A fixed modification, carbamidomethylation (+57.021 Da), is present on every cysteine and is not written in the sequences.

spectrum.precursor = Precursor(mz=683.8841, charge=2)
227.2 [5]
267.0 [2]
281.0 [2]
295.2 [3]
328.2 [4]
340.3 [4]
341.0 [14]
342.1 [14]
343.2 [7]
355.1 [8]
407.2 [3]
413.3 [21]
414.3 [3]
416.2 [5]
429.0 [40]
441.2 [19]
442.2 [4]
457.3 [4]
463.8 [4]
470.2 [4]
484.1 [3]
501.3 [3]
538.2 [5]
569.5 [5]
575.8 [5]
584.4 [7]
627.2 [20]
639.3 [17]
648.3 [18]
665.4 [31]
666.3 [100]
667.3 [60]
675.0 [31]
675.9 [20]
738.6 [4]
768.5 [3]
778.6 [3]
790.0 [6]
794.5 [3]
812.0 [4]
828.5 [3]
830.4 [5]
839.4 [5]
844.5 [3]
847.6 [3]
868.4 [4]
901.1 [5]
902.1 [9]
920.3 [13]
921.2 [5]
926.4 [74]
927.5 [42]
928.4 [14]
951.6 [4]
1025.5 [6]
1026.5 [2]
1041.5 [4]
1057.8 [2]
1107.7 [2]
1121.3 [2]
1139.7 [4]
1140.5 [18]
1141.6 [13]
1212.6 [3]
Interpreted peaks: 227.2 -> b2, 342.1 -> b3, 413.3 -> a4, 441.2 -> b4, 442.2 -> b4 13C, 457.3 -> y3, 463.8 -> y8^2, 538.2 -> b5, 627.2 -> y11^2, 675.0 -> prec-18^2, 839.4 -> b8, 926.4 -> y8, 927.5 -> y8 13C, 1025.5 -> y9, 1026.5 -> y9 13C, 1140.5 -> y10, 1141.6 -> y10 13C
Sequences that fit:
#1 LLDVPLSTAFYK - very high, 99%
Matched intensity: 38%

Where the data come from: Biological source: Arabidopsis thaliana. Proteolysis was carried out with trypsin. Which instrument? LTQ Orbitrap Velos. Fragment tolerance: 0.5 m/z.